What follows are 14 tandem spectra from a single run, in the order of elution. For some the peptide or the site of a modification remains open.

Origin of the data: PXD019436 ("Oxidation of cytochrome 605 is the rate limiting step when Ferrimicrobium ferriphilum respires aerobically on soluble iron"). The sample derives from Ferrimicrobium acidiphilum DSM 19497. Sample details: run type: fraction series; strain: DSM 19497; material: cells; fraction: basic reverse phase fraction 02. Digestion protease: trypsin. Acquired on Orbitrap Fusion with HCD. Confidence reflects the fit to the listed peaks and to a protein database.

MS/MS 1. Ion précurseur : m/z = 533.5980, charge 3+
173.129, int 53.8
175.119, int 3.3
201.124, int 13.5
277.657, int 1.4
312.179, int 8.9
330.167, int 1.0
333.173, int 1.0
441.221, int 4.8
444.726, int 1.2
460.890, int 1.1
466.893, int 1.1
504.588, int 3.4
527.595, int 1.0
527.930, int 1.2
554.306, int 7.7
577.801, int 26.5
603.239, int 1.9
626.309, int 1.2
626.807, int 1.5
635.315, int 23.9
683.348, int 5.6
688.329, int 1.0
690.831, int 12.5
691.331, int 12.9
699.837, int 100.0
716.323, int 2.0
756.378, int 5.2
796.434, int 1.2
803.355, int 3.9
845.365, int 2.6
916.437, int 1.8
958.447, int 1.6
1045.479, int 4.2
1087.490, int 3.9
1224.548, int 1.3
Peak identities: 173.129 a_2 | 175.119 y_1 | 201.124 b_2 | 277.657 y_4 2+ | 312.179 y_2 | 330.167 b_3 | 333.173 y_5-H2O 2+ | 441.221 y_3 | 466.893 y_11 3+ | 504.588 y_12 3+ | 527.595 p-H2O 3+ | 527.930 p-H2O 3+ M+1 | 554.306 y_4 | 577.801 y_9 2+ | 626.309 y_10-H2O 2+ | 626.807 y_10-NH3 2+ | 635.315 y_10 2+ | 683.348 y_5 | 688.329 b_6 | 690.831 y_11-H2O 2+ | 691.331 y_11-H2O 2+ M+1 | 699.837 y_11 2+ | 756.378 y_12 2+ | 796.434 y_6 | 803.355 b_7 | 916.437 b_8 | 1045.479 b_9
Sequence: SLEDSRDIEIEHR
Probability: 0.99

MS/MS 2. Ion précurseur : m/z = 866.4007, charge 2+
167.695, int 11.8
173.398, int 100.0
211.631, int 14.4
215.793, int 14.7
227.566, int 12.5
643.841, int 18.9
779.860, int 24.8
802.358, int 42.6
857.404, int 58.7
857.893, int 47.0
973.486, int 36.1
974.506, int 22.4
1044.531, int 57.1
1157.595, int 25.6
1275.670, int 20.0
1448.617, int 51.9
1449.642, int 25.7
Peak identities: 643.841 y_11 2+ | 857.404 p-H2O 2+ | 857.893 p-NH3 2+ | 973.486 y_8 | 1044.531 y_9 | 1157.595 y_10 | 1448.617 b_14
Sequence: GSADDELAAFDRAEHK
Probability: 0.90

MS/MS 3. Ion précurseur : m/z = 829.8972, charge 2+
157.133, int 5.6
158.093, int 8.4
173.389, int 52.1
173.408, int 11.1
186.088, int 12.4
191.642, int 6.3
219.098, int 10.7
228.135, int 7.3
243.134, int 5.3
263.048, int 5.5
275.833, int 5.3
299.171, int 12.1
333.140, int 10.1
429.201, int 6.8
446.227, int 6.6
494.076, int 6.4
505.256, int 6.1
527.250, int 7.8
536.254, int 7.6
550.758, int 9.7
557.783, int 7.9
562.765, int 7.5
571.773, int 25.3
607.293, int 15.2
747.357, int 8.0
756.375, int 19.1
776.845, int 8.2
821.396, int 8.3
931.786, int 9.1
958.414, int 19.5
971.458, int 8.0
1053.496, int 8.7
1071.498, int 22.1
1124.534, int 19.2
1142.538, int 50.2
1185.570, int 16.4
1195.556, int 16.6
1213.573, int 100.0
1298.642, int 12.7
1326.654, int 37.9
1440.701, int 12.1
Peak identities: nothing assigned
Sequence: unassigned

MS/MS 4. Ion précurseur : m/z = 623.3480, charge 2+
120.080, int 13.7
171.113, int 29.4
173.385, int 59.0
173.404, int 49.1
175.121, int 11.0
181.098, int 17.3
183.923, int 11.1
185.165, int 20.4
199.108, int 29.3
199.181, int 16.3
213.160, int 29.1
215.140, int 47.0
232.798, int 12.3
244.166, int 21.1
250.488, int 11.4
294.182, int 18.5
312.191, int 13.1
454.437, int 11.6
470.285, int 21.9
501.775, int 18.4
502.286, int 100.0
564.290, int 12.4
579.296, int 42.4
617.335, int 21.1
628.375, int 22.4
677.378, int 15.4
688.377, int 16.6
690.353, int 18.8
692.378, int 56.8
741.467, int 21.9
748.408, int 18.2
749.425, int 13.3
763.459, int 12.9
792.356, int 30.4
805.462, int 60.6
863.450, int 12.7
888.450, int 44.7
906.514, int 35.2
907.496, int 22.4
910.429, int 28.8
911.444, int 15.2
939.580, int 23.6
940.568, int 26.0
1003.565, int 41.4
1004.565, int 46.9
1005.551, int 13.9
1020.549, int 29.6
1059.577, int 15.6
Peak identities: 175.121 y_1 | 215.140 a_2 | 312.191 a_3 | 470.285 y_9-CH4SO 2+ | 502.286 y_9 2+ | 579.296 y_5 | 692.378 y_6 | 741.467 y_7-CH4SO | 805.462 y_7 | 906.514 y_8 | 1003.565 y_9 | 1004.565 y_9 M+1
Sequence: EIPTILSM(+15.99)GLR
Probability: 0.95

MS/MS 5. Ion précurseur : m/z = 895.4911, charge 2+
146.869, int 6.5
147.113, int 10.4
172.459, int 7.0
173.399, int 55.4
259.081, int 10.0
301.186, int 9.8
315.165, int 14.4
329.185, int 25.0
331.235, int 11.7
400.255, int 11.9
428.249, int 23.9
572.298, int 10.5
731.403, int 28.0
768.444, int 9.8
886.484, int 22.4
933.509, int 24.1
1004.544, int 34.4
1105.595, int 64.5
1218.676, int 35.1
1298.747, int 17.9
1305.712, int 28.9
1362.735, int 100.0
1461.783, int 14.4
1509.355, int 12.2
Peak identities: 147.113 y_1 | 301.186 a_4 | 315.165 int. SGAV | 329.185 b_4 | 331.235 y_3 | 400.255 a_5 | 428.249 b_5 | 572.298 b_7 | 731.403 y_15 2+ | 886.484 p-H2O 2+ | 933.509 y_9 | 1004.544 y_10 | 1105.595 y_11 | 1218.676 y_12 | 1305.712 y_13 | 1362.735 y_14 | 1461.783 y_15
Sequence: LSGAVGSLTAM(+15.99)DLGAVAIK
Probability: 0.99

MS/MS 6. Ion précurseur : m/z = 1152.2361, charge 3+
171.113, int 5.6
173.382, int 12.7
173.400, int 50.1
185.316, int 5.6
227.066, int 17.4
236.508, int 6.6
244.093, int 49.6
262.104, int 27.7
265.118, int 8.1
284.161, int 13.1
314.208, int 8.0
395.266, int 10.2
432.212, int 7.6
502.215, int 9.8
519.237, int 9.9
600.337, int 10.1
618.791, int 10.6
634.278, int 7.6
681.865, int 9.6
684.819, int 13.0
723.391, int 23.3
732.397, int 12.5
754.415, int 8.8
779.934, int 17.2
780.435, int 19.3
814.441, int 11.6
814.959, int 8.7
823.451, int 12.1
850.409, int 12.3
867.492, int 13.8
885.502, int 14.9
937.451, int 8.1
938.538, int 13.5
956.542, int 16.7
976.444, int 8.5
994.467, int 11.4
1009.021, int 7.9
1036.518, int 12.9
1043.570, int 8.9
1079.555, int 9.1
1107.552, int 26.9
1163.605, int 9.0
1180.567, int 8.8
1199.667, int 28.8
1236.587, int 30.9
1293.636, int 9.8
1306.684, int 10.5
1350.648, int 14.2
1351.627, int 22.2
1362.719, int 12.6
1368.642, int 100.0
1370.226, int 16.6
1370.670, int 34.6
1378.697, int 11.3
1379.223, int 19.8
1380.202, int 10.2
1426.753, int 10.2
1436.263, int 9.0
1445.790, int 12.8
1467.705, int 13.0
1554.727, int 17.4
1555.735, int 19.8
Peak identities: nothing assigned
Sequence: no peptide assigned

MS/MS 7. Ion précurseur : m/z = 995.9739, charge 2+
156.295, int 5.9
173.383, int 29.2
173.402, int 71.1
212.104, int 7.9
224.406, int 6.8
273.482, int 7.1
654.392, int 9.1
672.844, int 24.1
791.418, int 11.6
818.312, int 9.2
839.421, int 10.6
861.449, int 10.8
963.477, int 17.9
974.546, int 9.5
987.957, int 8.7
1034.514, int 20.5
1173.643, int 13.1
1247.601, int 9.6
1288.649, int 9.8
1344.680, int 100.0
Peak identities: nothing assigned
Sequence: unassigned

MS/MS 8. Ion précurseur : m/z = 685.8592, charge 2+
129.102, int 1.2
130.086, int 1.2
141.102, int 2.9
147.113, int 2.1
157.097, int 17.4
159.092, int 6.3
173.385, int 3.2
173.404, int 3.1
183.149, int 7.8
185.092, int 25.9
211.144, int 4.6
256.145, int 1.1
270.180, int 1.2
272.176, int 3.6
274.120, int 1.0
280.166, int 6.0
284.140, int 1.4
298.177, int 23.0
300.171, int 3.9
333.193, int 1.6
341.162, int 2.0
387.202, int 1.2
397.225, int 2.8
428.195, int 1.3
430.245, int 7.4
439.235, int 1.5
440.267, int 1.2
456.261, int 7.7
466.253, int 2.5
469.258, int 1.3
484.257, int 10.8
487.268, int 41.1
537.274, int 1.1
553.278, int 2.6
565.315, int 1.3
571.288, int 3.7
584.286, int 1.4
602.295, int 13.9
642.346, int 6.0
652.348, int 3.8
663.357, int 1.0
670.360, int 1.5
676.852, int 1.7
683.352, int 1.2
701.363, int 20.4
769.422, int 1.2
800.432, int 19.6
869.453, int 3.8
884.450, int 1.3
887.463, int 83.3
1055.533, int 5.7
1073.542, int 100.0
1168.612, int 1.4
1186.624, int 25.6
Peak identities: nothing assigned
Sequence: unidentified

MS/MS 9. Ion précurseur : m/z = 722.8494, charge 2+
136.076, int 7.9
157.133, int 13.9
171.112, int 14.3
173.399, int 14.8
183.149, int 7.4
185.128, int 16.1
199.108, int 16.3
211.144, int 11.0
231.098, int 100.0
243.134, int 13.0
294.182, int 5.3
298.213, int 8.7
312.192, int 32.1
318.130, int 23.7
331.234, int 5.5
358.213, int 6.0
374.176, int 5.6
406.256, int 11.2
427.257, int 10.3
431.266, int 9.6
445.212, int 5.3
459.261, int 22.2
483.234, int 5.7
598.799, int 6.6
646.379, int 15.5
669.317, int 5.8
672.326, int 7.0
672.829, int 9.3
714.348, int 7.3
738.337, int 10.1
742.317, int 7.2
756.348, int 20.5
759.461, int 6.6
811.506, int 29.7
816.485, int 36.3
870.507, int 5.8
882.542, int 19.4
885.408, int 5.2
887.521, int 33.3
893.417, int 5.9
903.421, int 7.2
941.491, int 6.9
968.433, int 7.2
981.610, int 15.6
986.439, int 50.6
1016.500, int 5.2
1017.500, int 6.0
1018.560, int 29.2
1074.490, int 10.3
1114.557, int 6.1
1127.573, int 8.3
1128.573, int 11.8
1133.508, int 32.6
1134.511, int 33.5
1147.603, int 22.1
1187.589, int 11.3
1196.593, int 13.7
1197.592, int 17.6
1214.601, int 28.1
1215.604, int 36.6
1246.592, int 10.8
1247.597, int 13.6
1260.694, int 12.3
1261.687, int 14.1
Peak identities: nothing assigned
Sequence: not identified
Several fragments fit a peptide of similar m/z: AILEMAGITDVLAK, charge 2, m/z 722.91; its peaks: 185.128 b_2 | 298.213 b_3 | 331.234 y_3 | 427.257 b_4 | 646.379 y_6 | 759.461 y_7 | 816.485 y_8 | 887.521 y_9 | 1018.560 y_10 | 1147.603 y_11 | 1260.694 y_12

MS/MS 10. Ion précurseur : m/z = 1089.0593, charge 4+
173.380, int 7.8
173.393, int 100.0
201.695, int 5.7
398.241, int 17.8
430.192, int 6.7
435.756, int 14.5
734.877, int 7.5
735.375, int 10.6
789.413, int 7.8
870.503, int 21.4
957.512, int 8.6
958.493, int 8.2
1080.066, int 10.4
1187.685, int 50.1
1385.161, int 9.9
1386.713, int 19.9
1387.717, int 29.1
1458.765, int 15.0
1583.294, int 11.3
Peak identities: nothing assigned
Sequence: no confident match

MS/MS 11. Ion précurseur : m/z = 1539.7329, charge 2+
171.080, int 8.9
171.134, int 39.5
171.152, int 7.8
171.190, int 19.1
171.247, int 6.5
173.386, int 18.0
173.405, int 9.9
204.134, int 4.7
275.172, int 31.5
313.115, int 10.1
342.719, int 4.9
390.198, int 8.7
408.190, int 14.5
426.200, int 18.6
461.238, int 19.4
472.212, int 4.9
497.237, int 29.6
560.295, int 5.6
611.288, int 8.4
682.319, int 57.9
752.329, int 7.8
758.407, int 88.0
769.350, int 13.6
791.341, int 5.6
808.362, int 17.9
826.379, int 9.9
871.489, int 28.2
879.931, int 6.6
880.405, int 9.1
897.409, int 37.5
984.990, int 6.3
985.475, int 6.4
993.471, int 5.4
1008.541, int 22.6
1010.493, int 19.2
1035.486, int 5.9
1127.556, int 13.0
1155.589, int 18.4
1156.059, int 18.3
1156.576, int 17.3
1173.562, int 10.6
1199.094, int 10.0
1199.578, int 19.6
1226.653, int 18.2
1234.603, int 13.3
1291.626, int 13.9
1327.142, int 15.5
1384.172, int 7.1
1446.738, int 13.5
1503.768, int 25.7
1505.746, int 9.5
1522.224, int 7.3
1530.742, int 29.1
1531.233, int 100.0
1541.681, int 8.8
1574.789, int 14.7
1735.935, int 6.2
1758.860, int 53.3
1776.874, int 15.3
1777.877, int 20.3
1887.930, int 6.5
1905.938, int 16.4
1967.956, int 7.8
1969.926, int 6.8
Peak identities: nothing assigned
Sequence: unidentified

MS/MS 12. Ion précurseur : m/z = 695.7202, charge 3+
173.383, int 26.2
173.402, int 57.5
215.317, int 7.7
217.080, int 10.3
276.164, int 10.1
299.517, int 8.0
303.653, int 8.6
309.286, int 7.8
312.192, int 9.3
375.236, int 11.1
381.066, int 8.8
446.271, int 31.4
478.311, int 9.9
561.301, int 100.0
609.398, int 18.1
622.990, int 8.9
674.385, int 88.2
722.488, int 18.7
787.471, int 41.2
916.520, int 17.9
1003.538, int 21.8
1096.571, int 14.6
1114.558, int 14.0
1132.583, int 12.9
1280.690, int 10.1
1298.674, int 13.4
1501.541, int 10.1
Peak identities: 446.271 y_4 | 561.301 y_5 | 674.385 y_6
Sequence: LVLEITESVALQDIDSAIR
Probability: 0.60

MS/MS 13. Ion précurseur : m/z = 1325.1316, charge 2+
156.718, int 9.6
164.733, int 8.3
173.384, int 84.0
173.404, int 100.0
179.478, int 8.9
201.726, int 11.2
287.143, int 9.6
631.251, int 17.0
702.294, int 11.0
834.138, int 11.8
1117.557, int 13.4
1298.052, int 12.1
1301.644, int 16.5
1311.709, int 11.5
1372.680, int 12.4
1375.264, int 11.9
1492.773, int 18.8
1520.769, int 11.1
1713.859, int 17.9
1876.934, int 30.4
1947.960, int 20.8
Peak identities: 631.251 b_6 | 702.294 b_7 | 1301.644 y_10 | 1372.680 y_11 | 1713.859 y_14 | 1876.934 y_15 | 1947.960 y_16
Sequence: AC(+57.02)QEAAAAYLDLATFFEQEYLPK
Probability: 0.90

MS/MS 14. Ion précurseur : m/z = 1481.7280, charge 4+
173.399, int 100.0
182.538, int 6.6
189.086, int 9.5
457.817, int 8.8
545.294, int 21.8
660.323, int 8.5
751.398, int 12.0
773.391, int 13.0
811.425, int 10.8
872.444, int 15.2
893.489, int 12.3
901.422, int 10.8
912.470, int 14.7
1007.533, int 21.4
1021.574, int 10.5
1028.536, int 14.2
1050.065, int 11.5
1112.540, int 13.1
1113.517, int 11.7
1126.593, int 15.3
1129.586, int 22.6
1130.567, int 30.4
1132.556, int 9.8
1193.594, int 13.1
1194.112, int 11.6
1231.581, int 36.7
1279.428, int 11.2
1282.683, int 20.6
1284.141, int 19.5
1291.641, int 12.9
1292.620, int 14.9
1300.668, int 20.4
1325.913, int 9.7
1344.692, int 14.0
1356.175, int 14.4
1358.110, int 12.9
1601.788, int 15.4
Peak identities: nothing assigned
Sequence: not identified